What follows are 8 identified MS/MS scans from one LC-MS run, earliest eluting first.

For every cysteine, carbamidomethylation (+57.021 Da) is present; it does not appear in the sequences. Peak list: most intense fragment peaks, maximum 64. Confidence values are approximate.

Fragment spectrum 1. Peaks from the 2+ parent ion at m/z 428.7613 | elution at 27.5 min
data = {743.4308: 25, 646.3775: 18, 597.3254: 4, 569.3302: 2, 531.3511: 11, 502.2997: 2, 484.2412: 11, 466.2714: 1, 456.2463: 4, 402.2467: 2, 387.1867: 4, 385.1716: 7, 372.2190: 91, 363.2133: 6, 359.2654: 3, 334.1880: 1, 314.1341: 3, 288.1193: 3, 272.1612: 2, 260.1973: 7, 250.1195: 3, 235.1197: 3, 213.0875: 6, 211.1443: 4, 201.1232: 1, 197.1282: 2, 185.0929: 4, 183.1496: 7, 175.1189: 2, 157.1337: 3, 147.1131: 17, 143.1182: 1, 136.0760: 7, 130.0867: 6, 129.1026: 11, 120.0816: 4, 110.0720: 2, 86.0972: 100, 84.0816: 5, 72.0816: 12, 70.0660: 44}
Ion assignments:
147.1131	y1 +K
260.1973	y2 +L
359.2654	y3 +V
531.3511	y5 +TA
646.3775	y6 +D
743.4308	y7 +P
372.2190	y7²⁺
211.1443	b2 +LP
597.3254	b6
129.1026	y1-H2O
130.0867	y1-NH3
363.2133	y7-H2O²⁺
183.1496	a2
569.3302	a6
185.0929	int. PD-CO
213.0875	int. PD
272.1612	int. TAV
288.1193	int. DTA
314.1341	int. PDT
385.1716	int. PDTA
387.1867	int. DTAV
484.2412	int. PDTAV
70.0660	immonium P
72.0816	immonium V
84.0816	immonium K-NH3
86.0972	immonium L/I
Likeliest peptide: LPDTAVLK, probability 99%

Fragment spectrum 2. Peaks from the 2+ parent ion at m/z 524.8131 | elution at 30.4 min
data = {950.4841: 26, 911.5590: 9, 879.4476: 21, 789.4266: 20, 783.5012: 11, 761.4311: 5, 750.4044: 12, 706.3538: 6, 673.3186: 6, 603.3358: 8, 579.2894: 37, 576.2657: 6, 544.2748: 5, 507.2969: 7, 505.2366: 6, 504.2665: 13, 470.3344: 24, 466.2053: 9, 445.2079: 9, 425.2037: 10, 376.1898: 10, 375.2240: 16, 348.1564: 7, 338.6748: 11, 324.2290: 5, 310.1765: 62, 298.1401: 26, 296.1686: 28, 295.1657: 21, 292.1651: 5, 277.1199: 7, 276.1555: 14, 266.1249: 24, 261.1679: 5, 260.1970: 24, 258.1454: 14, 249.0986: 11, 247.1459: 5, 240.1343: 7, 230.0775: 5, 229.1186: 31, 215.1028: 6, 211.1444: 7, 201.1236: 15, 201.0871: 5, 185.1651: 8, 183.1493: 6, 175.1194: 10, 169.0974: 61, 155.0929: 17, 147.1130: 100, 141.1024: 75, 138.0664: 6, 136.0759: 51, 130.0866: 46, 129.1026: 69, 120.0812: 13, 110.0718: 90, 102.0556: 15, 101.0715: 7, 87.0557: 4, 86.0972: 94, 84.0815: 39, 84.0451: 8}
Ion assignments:
147.1130	y1 +K
260.1970	y2 +L
470.3344	y4 +PL
783.5012	y7 +EAL
911.5590	y8 +Q
266.1249	b2 +HQ
466.2053	b4 +EA
579.2894	b5 +L
338.6748	b6²⁺ +P
789.4266	b7 +L
129.1026	y1-H2O
130.0866	y1-NH3
249.0986	b2-NH3
761.4311	a7
324.2290	int. LPL
84.0451	immonium E-H2O
84.0815	immonium K-NH3
86.0972	immonium L/I
101.0715	immonium Q
102.0556	immonium E
110.0718	immonium H
Likeliest peptide: HQEALPLLK, probability 99%

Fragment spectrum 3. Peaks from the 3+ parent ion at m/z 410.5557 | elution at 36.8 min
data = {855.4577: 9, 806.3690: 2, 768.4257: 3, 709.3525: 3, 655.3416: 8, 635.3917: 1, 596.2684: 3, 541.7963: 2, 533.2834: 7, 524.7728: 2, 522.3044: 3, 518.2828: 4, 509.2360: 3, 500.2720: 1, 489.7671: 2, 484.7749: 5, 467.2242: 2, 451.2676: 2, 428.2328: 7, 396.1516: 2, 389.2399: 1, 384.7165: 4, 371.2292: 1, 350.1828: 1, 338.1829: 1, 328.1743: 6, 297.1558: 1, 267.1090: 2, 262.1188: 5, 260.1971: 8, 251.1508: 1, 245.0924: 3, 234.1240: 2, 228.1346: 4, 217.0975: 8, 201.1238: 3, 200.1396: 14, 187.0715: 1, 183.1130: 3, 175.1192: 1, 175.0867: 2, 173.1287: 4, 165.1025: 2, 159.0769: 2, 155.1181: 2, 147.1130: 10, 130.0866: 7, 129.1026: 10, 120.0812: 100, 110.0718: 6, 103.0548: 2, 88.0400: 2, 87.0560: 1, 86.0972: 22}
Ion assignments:
147.1130	y1 +K
260.1971	y2 +L
389.2399	y3 +E
518.2828	y4 +E
655.3416	y5 +H
328.1743	y5²⁺
768.4257	y6 +L
384.7165	y6²⁺
855.4577	y7 +S
428.2328	y7²⁺
484.7749	y8²⁺ +L
541.7963	y9²⁺ +N
262.1188	b2 +FN
129.1026	y1-H2O
130.0866	y1-NH3
371.2292	y3-H2O
500.2720	y4-H2O
245.0924	b2-NH3
234.1240	a2
173.1287	int. LS-CO
183.1130	int. LS-H2O
200.1396	int. NL-CO
201.1238	int. LS
228.1346	int. NL
251.1508	int. LH
267.1090	int. HE
338.1829	int. SLH
396.1516	int. HEE
451.2676	int. LSLH
467.2242	int. SLHE
509.2360	int. LHEE
86.0972	immonium L/I
87.0560	immonium N
110.0718	immonium H
120.0812	immonium F
Likeliest peptide: FNLSLHEELK, probability 99%

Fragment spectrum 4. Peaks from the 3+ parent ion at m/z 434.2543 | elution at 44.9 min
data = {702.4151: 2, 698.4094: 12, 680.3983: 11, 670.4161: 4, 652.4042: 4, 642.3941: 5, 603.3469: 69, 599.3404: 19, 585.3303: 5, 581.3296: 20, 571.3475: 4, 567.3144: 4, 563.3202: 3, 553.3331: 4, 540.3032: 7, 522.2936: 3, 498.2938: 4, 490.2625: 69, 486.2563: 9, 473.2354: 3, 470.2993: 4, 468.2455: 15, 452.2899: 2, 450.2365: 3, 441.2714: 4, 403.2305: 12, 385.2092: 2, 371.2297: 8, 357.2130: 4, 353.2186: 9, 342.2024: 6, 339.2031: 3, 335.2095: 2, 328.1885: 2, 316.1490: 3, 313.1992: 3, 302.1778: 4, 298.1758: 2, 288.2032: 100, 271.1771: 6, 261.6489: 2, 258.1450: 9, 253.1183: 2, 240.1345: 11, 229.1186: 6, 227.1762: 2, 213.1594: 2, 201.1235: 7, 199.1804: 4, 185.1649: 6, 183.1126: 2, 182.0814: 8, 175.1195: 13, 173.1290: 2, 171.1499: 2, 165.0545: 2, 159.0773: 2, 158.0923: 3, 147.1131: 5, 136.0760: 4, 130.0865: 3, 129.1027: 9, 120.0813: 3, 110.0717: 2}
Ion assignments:
175.1195	y1 +R
288.2032	y2 +L
403.2305	y3 +D
490.2625	y4 +S
603.3469	y5 +I
302.1778	y5²⁺
702.4151	y6 +V
258.1450	b2 +EK
371.2297	b3 +I
486.2563	b4 +D
599.3404	b5 +L
698.4094	b6 +V
158.0923	y1-NH3
271.1771	y2-NH3
473.2354	y4-NH3
585.3303	y5-H2O
240.1345	b2-H2O
353.2186	b3-H2O
468.2455	b4-H2O
581.3296	b5-H2O
680.3983	b6-H2O
571.3475	a5
670.4161	a6
173.1290	int. IS-CO
183.1126	int. IS-H2O
185.1649	int. LV-CO
201.1235	int. IS
213.1594	int. LV
229.1186	int. ID
316.1490	int. ISD
328.1885	int. DLV
342.2024	int. IDL
357.2130	int. KID
441.2714	int. IDLV
470.2993	int. KIDL
Likeliest peptide: EKIDLVISDLR, probability 99%

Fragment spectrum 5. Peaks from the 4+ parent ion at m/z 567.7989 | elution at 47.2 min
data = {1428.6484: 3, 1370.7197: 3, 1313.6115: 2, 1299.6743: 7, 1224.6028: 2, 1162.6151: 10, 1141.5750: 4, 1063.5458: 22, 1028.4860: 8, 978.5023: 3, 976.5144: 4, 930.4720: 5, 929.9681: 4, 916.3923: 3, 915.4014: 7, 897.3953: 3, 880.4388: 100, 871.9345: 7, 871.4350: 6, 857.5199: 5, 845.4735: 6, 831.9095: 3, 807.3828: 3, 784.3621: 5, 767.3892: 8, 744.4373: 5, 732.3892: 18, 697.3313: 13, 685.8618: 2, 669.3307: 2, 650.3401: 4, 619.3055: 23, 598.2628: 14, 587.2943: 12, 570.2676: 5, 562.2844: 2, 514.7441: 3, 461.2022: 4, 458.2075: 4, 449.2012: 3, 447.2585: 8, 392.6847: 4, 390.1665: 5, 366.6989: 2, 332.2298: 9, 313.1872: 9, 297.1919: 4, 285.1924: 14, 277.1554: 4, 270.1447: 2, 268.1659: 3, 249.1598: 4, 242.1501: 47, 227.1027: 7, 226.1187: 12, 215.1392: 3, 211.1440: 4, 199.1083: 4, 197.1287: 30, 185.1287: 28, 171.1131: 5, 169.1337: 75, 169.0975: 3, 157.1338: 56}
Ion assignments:
332.2298	y3 +GKK
447.2585	y4 +D
562.2844	y5 +D
619.3055	y6 +G
732.3892	y7 +L
366.6989	y7²⁺
845.4735	y8 +I
976.5144	y9 +M
1063.5458	y10 +S
1162.6151	y11 +V
1299.6743	y12 +H
650.3401	y12²⁺
1370.7197	y13 +A
685.8618	y13²⁺
767.3892	y14²⁺ +Y
831.9095	y15²⁺ +E
880.4388	y16²⁺ +P
587.2943	y16³⁺
929.9681	y17²⁺ +V
978.5023	y18²⁺ +P
185.1287	b2 +AL
242.1501	b3 +G
313.1872	b4 +A
871.4350	y16-H2O²⁺
157.1338	a2
285.1924	a4
169.0975	int. AP
169.1337	int. PV-CO
171.1131	int. LG
197.1287	int. PV
199.1083	int. PE-CO
226.1187	int. GAP
227.1027	int. PE
268.1659	int. APV
390.1665	int. PEY
461.2022	int. PEYA
598.2628	int. PEYAH
697.3313	int. PEYAHV
871.9345	y16-H2O²⁺ isotope
930.4720	y17²⁺ isotope
Likeliest peptide: ALGAPVPEYAHVSMILGDDGKK, probability 99%

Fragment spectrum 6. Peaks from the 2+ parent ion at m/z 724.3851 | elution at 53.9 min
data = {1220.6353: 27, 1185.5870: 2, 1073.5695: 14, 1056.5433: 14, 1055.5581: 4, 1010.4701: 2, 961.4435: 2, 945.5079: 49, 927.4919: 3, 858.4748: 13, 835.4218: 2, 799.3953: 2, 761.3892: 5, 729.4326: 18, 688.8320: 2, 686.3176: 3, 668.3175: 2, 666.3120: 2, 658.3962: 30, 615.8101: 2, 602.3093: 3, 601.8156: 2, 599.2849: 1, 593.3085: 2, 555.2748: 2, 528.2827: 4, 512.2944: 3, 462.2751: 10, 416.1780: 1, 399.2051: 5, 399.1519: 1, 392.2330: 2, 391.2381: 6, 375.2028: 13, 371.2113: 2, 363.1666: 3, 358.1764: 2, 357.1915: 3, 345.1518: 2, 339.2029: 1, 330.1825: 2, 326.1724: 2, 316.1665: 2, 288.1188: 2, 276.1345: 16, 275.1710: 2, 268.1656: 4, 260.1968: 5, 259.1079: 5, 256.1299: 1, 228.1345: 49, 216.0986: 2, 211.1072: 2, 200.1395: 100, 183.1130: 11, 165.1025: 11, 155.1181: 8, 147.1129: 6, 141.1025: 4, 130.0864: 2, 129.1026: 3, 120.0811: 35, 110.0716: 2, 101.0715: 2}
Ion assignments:
147.1129	y1 +K
260.1968	y2 +L
391.2381	y3 +M
462.2751	y4 +A
658.3962	y6 +PV
729.4326	y7 +A
858.4748	y8 +E
945.5079	y9 +S
1073.5695	y10 +Q
1220.6353	y11 +F
228.1345	b2 +NI
375.2028	b3 +F
129.1026	y1-H2O
130.0864	y1-NH3
927.4919	y9-H2O
1055.5581	y10-H2O
1056.5433	y10-NH3
528.2827	y10-H2O²⁺
601.8156	y11-H2O²⁺
602.3093	y11-NH3²⁺
211.1072	b2-NH3
357.1915	b3-H2O
358.1764	b3-NH3
200.1395	a2
216.0986	int. QS
268.1656	int. APV
276.1345	int. FQ
288.1188	int. SEA
316.1665	int. AML
339.2029	int. APVA
345.1518	int. FQS-H2O
363.1666	int. FQS
399.2051	int. PVAM
416.1780	int. QSEA
512.2944	int. PVAML
101.0715	immonium Q
120.0811	immonium F
Likeliest peptide: NIFQSEAPVAMLK, probability 99%

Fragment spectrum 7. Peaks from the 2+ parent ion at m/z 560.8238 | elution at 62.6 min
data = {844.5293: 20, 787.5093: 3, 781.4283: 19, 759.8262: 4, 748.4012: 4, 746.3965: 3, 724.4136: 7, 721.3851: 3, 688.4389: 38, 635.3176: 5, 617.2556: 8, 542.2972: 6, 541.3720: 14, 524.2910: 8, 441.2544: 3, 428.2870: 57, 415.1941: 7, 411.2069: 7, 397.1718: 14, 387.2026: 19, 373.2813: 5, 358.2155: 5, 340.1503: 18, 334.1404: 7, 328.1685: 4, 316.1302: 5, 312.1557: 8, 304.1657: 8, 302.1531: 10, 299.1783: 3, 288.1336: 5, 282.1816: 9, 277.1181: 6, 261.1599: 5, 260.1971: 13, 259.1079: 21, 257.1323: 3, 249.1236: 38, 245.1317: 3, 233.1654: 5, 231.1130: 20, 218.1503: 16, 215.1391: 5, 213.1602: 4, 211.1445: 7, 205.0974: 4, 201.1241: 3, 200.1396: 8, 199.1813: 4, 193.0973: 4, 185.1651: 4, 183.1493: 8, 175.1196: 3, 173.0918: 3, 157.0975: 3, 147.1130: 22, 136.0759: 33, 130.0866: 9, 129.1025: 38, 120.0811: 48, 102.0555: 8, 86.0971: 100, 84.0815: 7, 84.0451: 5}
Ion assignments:
147.1130	y1 +K
218.1503	y2 +A
428.2870	y4 +PI
541.3720	y5 +L
688.4389	y6 +F
787.5093	y7 +V
844.5293	y8 +G
277.1181	b2 +EF
334.1404	b3 +G
129.1025	y1-H2O
130.0866	y1-NH3
200.1396	y2-H2O
201.1241	y2-NH3
259.1079	b2-H2O
316.1302	b3-H2O
415.1941	b4-H2O
102.0555	a1
249.1236	a2
157.0975	int. GV
183.1493	int. LP-CO
205.0974	int. FG
211.1445	int. LP
233.1654	int. FL-CO
261.1599	int. FL
282.1816	int. PIA
304.1657	int. FGV
358.2155	int. FLP
84.0451	immonium E-H2O
84.0815	immonium K-NH3
86.0971	immonium L/I
120.0811	immonium F
Likeliest peptide: EFGVFLPIAK, probability 99%

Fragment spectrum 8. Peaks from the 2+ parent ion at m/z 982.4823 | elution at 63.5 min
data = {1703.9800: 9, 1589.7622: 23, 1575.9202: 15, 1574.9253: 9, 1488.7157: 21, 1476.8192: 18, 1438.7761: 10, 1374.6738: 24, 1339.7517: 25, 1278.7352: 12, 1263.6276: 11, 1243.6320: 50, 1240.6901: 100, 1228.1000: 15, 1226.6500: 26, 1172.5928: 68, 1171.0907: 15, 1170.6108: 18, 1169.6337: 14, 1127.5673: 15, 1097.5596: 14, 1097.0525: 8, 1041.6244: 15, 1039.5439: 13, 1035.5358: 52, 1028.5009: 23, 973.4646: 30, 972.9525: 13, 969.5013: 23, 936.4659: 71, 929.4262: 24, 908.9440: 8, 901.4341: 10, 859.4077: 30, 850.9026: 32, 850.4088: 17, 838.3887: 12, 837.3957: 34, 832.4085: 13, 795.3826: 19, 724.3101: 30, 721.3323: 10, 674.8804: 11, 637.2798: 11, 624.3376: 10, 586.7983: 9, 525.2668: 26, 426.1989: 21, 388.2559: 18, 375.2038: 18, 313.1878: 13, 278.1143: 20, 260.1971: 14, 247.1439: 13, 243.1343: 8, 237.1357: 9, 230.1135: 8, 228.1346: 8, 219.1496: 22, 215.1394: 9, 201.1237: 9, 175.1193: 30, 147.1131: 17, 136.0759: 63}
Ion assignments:
175.1193	y1 +R
637.2798	y5
724.3101	y6 +S
837.3957	y7 +L
936.4659	y8 +V
1035.5358	y9 +V
1172.5928	y10 +H
586.7983	y10²⁺
1243.6320	y11 +A
1374.6738	y12 +M
1488.7157	y13 +N
1589.7622	y14 +T
795.3826	y14²⁺
859.4077	y15²⁺ +Q
908.9440	y16²⁺ +V
247.1439	b2 +FV
375.2038	b3 +Q
721.3323	b6 +TNM
929.4262	b8 +AH
1028.5009	b9 +V
1127.5673	b10 +V
850.4088	y15-H2O²⁺
850.9026	y15-NH3²⁺
219.1496	a2
901.4341	a8
973.4646	parent-H2O²⁺
201.1237	int. LS
228.1346	int. VQ
230.1135	int. QT
237.1357	int. HV
838.3887	y7 isotope
Likeliest peptide: FVQTNMAHVVLSAMMER, probability 99%

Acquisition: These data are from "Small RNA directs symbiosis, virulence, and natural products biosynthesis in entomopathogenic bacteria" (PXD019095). Material from Photorhabdus laumondii was analysed. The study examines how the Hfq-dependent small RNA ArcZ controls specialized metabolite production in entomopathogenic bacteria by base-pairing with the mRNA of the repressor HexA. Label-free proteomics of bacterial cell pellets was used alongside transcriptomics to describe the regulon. Proteins were proteolysed with trypsin. For these measurements the instrument was Q Exactive.